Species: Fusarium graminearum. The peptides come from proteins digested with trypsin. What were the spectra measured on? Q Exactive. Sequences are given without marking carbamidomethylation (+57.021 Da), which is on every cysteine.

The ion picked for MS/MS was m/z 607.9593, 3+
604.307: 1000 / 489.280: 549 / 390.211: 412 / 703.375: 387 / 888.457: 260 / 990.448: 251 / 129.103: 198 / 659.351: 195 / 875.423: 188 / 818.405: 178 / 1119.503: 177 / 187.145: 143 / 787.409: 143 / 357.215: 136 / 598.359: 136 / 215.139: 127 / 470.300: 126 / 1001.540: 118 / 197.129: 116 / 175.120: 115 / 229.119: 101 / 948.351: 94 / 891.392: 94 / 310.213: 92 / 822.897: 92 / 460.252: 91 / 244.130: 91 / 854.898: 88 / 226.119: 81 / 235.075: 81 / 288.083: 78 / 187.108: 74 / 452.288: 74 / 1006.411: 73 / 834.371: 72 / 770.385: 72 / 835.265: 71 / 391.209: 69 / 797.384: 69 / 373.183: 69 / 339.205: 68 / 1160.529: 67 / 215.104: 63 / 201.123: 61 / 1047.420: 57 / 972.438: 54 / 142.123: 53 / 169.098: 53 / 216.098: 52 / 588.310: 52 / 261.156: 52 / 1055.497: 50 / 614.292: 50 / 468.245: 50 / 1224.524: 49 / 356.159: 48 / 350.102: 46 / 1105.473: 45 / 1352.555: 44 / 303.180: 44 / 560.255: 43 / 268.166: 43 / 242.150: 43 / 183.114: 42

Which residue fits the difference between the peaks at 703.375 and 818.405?
A difference of 115.030 is observed; it matches aspartate (D), residue mass 115.027.

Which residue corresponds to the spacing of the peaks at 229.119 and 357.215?
For a gap of 128.096, the match is lysine (K), with residue mass 128.095.

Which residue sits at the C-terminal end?
Arginine, symbol R.

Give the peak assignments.
ion	m/z
internal VS-H2O	169.098
y1	175.120
internal VS	187.108
a2	201.123
internal DV	215.104
internal QS	216.098
b2	229.119
internal SM(ox)	235.075
internal IQ	242.150
internal DK	244.130
internal DGD	288.083
y2	303.180
b3-H2O	339.205
internal SM(ox)D	350.102
b3	357.215
y3-NH3	373.183
y3	390.211
b4-H2O	452.288
b4	470.300
y4	489.280
b10^2+	560.255
b5	598.359
y5	604.307
y6	703.375
y14^2+	797.384
y7	818.405
y15-CH4SO^2+	822.897
y15^2+	854.898
y8	875.423
y9-H2O	972.438
y9	990.448
b10	1119.503
y11-CH4SO	1160.529
y11	1224.524

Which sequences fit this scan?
{"IDKIQSM(ox)DGDVDVSQR": "very strong, 99%"}

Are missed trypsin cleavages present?
1 left uncut: after K3.

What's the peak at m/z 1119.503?
The peak at m/z 1119.503 is the ion b10, which here means the first 10 residues (IDKIQSMDGD), charge 1+.